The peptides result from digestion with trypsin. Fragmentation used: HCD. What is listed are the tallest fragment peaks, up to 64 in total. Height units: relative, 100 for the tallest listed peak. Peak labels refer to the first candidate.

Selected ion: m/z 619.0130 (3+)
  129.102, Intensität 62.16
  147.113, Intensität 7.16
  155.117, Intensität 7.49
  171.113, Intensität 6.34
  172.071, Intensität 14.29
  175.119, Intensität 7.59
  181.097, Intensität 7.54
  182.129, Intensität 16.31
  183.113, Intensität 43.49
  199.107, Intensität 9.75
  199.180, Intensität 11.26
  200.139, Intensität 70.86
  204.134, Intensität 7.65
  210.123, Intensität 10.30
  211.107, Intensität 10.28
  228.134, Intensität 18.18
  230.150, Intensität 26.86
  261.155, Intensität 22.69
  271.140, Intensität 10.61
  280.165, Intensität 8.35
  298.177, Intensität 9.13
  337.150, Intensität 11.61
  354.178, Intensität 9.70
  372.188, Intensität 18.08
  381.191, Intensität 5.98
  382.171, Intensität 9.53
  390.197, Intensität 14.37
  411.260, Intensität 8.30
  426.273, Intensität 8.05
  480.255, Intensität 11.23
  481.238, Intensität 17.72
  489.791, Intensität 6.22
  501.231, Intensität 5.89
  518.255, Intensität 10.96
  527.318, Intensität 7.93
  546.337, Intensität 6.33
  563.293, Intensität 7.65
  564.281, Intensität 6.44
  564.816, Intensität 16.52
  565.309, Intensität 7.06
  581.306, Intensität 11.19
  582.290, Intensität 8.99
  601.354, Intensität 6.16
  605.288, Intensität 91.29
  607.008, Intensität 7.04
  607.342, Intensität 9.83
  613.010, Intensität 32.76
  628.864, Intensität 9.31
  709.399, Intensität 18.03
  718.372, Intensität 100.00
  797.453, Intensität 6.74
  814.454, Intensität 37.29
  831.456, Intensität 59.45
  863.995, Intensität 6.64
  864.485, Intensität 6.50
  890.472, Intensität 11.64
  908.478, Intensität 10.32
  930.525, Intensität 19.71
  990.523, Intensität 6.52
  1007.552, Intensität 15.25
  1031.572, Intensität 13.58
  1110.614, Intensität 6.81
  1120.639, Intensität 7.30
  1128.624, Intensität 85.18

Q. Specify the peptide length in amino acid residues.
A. Residues: 18.

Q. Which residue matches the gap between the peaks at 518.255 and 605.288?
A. The step is 87.033; serine (S) has residue mass 87.032 and matches it.

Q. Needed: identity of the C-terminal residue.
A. Lysine [K].

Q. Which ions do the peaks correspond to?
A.
  147.11 y1 +K
  204.13 y2 +G
  261.16 y3 +G
  390.20 y4 +E
  518.26 y5 +Q
  605.29 y6 +S
  718.37 y7 +I
  831.46 y8 +I
  930.53 y9 +V
  1031.57 y10 +T
  1128.62 y11 +P
  564.82 y11++
  628.86 y12++ +K
  814.45 y16++
  864.00 y17++ +V
  228.13 b2 +QV
  129.10 y1-H2O
  372.19 y4-H2O
  501.23 y5-NH3
  1110.61 y11-H2O
  210.12 b2-H2O
  211.11 b2-NH3
  381.19 b4-H2O
  382.17 b4-NH3
  480.26 b5-H2O
  481.24 b5-NH3
  581.31 b6-H2O
  582.29 b6-NH3
  709.40 b7-H2O
  908.48 b9-NH3
  1007.55 b10-NH3
  1120.64 b11-NH3
  200.14 a2
  613.01 precursor-H2O+++
  171.11 PT-CO internal
  172.07 GN internal
  181.10 PT-H2O internal
  199.11 PT internal
  230.15 TK internal
  271.14 VGN internal
  280.17 PTV-H2O internal
  298.18 PTV internal
  411.26 PTVI internal
  426.27 VTKP internal

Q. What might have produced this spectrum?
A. QVGNVTKPTVIISQEGGK
P(correct): 0.99
Close rivals: none

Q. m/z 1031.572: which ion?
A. The peak at m/z 1031.572 is y10: the last 10 residues (TVIISQEGGK), charge 1+.

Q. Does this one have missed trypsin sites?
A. No missed sites.